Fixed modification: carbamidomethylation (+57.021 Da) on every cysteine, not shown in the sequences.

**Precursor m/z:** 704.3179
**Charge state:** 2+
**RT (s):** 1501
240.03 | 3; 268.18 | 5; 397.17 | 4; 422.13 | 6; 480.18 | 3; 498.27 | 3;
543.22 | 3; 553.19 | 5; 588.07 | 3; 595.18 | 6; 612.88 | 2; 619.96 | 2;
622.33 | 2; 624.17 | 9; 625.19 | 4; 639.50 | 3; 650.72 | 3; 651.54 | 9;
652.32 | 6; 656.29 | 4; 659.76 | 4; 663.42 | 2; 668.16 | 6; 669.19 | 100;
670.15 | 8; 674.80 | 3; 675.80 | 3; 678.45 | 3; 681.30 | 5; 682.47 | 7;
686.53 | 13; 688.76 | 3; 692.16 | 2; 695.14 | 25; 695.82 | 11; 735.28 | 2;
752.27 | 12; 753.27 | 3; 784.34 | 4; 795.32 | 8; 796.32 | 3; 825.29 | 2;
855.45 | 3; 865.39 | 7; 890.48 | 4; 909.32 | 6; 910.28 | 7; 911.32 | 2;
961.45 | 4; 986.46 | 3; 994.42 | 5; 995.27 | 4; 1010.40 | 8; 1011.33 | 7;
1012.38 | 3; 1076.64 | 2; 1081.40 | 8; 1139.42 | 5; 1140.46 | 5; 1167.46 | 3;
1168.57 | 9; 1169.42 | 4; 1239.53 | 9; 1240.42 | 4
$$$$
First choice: APASSEIQAMCDK, secure
Modifications: only the fixed ones
Formula: C56H94N16O22S2
Theoretical neutral mass: 1406.6170 Da
Precursor error: +3.0 ppm
Explained intensity: 54%
Backbone bonds with an ion: 10 of 12
Residues the ladder does not order: C11-K13
Labelled peaks: 422.13: y3; 553.19: y4; 624.17: y5; 752.27: y6; 865.39: y7; 994.42: y8; 1081.40: y9; 1168.57: y10; 1239.53: y11; 669.19: y12^2; 240.03: b3; 543.22: b6; 656.29: b7; 784.34: b8; 855.45: b9; 986.46: b10; 735.28: y6-NH3; 695.14: parent-H2O^2; 625.19: y5 13C; 753.27: y6 13C; 1169.42: y10 13C; 1240.42: y11 13C

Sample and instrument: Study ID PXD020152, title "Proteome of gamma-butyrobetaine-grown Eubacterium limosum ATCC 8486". Taxonomy: Eubacterium limosum. Sample details: strain: ATCC 8486; genome: CP019962.1; material: cells; treatment: gamma-butyrobetaine as growth substrate; dose: 50 mM; medium: defined anaerobic low salt medium. Proteins were cut into peptides with trypsin. Data were collected on Orbitrap Fusion. Low-resolution MS/MS; allow 0.5 m/z on fragment masses.